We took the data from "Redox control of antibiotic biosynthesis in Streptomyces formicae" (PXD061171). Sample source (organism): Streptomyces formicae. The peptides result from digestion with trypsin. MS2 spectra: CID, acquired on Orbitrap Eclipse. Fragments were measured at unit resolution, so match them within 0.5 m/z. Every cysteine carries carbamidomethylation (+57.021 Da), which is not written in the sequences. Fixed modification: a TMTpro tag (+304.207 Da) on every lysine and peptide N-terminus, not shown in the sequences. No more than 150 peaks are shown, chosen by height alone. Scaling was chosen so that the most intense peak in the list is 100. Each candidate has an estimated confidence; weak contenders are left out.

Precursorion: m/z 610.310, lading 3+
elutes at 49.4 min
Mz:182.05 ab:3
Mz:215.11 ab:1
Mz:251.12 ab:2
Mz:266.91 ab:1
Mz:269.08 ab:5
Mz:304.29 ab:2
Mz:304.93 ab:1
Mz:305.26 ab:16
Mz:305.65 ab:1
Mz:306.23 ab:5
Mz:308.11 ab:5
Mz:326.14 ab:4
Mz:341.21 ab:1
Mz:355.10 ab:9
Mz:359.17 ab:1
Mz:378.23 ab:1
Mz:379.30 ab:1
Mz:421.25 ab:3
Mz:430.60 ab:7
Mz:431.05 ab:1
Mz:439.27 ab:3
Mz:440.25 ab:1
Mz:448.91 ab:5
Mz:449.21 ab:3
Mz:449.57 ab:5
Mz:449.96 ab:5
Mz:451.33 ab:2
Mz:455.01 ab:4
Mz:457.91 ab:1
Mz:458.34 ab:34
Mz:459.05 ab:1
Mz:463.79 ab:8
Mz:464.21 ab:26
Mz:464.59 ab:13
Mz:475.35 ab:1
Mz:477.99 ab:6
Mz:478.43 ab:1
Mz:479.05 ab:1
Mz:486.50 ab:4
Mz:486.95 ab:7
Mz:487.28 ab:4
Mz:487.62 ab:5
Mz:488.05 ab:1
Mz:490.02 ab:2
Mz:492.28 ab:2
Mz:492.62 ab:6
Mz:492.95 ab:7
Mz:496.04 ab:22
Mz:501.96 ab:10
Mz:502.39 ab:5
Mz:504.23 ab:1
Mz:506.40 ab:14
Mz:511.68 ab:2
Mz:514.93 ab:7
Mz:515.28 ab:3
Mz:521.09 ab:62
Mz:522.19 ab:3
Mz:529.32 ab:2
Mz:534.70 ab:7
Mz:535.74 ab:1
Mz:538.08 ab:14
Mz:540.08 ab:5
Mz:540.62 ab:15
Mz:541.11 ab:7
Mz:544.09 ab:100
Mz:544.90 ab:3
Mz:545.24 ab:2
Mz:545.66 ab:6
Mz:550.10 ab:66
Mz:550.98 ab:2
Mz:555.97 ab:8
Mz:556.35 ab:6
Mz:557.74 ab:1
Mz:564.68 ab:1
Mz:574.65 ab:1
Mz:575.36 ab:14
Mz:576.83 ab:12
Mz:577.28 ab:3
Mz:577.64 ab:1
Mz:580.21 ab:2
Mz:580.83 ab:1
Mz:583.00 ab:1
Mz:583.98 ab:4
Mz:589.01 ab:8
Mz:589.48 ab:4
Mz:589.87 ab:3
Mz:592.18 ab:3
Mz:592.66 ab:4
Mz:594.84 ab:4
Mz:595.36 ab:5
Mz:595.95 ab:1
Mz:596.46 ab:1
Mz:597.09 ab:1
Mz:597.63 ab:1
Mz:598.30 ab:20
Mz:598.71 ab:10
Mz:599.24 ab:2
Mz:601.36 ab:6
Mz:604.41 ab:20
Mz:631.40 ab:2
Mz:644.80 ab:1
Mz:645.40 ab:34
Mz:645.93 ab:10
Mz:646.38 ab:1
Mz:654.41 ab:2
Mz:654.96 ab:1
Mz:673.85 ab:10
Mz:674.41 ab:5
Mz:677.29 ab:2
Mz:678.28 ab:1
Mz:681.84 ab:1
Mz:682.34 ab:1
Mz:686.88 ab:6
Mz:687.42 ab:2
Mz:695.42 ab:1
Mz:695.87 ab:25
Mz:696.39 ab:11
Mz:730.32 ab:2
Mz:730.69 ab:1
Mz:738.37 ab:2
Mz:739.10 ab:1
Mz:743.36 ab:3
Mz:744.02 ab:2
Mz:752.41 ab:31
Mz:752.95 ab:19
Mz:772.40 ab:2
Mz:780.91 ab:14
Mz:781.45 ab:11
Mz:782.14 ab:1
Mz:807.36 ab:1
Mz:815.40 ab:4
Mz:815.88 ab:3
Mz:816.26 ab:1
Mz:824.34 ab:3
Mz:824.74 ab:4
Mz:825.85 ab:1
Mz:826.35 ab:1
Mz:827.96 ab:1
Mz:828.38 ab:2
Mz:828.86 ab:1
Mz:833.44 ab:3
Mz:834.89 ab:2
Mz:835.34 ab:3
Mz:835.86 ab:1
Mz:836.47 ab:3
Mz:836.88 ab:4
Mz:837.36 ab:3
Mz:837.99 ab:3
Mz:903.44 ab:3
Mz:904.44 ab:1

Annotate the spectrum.
182.05 y1 +Y, 269.08 y2 +S, 326.14 y3 +G, 439.27 y4 +L, 677.29 y6 +HT, 903.44 y8 +PE, 463.79 b6++, 576.83 b8++ +PE, 645.40 b9++ +H, 695.87 b10++ +T, 464.59 b10+++, 752.41 b11++ +L, 780.91 b12++ +G, 521.09 b12+++, 550.10 b13+++ or b3, 604.41 precursor-H2O+++, 678.28 y6 isotope, 904.44 y8 isotope

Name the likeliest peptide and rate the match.
GTSGYRPEHTLGSY
Confidence: almost certain, 99%